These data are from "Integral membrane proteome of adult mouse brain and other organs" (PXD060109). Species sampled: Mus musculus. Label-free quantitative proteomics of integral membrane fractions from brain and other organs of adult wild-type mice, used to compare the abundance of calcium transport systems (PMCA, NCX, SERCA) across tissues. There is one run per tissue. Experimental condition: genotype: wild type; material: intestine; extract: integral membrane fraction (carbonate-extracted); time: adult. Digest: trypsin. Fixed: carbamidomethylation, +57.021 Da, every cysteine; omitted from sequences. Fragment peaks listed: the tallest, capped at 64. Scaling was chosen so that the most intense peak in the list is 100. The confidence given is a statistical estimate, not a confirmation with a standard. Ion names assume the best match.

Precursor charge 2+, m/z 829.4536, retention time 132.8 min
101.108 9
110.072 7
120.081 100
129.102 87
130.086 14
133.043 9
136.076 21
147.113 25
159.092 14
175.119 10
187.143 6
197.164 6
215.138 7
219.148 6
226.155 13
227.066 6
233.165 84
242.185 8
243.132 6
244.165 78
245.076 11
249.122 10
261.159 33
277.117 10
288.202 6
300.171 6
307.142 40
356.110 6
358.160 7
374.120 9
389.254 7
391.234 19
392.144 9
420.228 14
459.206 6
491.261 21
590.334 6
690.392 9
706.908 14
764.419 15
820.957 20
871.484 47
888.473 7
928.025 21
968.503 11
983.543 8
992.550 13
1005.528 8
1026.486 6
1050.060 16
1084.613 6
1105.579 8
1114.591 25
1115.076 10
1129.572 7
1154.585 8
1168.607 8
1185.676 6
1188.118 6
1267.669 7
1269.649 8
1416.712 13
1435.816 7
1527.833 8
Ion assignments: 147.113 is y1, 244.165 is y2, 391.234 is y3, 690.392 is y5, 1005.528 is y8, 1168.607 is y9, 1269.649 is y10, 1416.712 is y11, 242.185 is b2, 389.254 is b3, 968.503 is b8, 1154.585 is b9, 1267.669 is b10, 129.102 is y1-H2O, 130.086 is y1-NH3, 226.155 is y2-H2O, 101.108 is a1, 120.081 is Imm-F, 136.076 is Imm-Y, 159.092 is Imm-W
Likeliest peptide: KLFTYSDIWLFPK
Est. probability: 99%
Modifications: none | Chemical formula: C84H120N16O19 | Precursor mass error: +0.7 ppm | Explained intensity: 44% | Bond coverage: 9 of 12 | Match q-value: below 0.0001 | Taxon: Mus musculus | Observed mass: 1656.893 Da | Order not shown by the fragments: K1-L2, S6-I8
Probable co-eluting peptide: LFEDELTLDNLTRPQLVALCK (3+, m/z 830.11): 261.159 is b2, 307.142 is y2, 420.228 is y3, 491.261 is y4, 590.334 is y5, 1185.676 is y10, 1527.833 is y13